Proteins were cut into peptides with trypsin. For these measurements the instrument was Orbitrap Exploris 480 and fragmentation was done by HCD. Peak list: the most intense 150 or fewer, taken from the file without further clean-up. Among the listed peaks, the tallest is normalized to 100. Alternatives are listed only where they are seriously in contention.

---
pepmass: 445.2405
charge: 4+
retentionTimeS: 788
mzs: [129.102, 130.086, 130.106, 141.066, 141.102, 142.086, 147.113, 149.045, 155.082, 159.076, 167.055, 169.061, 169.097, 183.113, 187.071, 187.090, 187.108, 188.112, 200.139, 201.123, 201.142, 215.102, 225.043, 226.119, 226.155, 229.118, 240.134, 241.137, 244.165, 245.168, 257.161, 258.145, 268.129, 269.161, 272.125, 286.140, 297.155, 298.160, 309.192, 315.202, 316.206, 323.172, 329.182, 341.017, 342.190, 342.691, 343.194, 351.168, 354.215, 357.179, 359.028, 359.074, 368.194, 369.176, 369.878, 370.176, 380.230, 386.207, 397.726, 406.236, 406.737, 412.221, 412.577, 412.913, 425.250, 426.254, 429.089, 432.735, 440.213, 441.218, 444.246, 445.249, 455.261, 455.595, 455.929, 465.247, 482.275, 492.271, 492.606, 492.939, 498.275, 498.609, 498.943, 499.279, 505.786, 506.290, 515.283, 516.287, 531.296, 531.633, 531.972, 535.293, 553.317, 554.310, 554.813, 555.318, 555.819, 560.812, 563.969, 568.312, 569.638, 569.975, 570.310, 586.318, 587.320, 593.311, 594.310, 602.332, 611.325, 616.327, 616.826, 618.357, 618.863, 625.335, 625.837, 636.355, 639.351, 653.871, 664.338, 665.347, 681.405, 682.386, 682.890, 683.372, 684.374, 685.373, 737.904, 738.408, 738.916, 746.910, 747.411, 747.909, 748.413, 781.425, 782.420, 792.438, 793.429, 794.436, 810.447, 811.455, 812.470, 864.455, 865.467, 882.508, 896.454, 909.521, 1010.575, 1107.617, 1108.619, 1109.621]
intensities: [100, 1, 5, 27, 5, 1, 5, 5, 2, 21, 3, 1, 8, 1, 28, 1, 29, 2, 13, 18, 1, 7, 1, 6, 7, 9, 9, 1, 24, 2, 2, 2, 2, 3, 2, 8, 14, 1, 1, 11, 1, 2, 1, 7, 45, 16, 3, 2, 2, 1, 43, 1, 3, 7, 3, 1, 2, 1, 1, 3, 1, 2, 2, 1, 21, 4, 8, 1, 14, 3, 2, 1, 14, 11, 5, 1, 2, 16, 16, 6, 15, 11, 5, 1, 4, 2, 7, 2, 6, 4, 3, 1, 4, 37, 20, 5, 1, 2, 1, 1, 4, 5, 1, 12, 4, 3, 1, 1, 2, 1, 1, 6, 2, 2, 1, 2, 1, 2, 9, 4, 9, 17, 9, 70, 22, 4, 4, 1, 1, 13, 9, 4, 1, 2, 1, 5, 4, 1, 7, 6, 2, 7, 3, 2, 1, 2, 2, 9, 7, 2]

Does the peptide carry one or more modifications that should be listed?
No modification to report.

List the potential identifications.
ADVEGAKPGAAKPAAEAPK
Confidence: confident

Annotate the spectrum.
129.102 y1-H2O
130.086 y1-NH3
130.106 y1-H2O iso1
141.102 int(PA-CO)
147.113 y1
155.082 int(PG)
159.076 a2
169.061 b2-H2O
169.097 int(PA)
187.071 b2
187.108 int(DV-CO)
188.112 int(DV-CO) iso1
200.139 int(AK)
201.123 int(VE-CO)
201.142 int(AK) iso1
215.102 int(DV)
226.119 int(PGA)
226.155 y2-H2O
229.118 int(VE)
240.134 int(PAA)
241.137 int(PAA) iso1
244.165 y2
245.168 y2 iso1
257.161 int(GAK)
258.145 y5^2
268.129 b3-H2O
272.125 int(AAE)
286.140 b3
297.155 int(PGAA)
298.160 int(PGAA) iso1
315.202 y3
316.206 y3 iso1
342.190 y7^2
342.691 y7^2 iso1
343.194 y7^2 iso2
354.215 int(GAKP)
357.179 int(VEGA)
369.176 int(PAAE)
369.878 y12^3
370.176 int(PAAE) iso1
397.726 y8-NH3^2
406.236 y8^2
406.737 y8^2 iso1
412.577 y13^3
412.913 y13^3 iso1
425.250 int(PGAAK)
426.254 int(PGAAK) iso1
440.213 b10-NH3^2
455.261 y15^3
455.595 y15^3 iso1
455.929 y15^3 iso2
498.275 y16^3
498.609 y16^3 iso1
498.943 y16^3 iso2
499.279 y16^3 iso3
505.786 y11^2
506.290 y11^2 iso1
515.283 y5
516.287 y5 iso1
531.296 y17^3
531.633 y17^3 iso1
531.972 y17^3 iso2
554.310 y12^2
554.813 y12^2 iso1
555.318 y12^2 iso2
555.819 y12^2 iso3
568.312 y6-H2O
569.638 y18^3
569.975 y18^3 iso1
570.310 y18^3 iso2
586.318 y6
587.320 y6 iso1
618.357 y13^2
618.863 y13^2 iso1
653.871 y14^2
682.386 y15^2
682.890 y15^2 iso1
683.372 y7
684.374 y7 iso1
685.373 y7 iso2
737.904 y16-H2O^2
738.408 y16-H2O^2 iso1
746.910 y16^2
747.411 y16^2 iso1
747.909 y16^2 iso2
748.413 y16^2 iso3
882.508 y9
896.454 b10
1107.617 y12
1108.619 y12 iso1
1109.621 y12 iso2

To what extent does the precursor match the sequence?
Theoretical m/z = 445.2415, thus error = -2.3 ppm.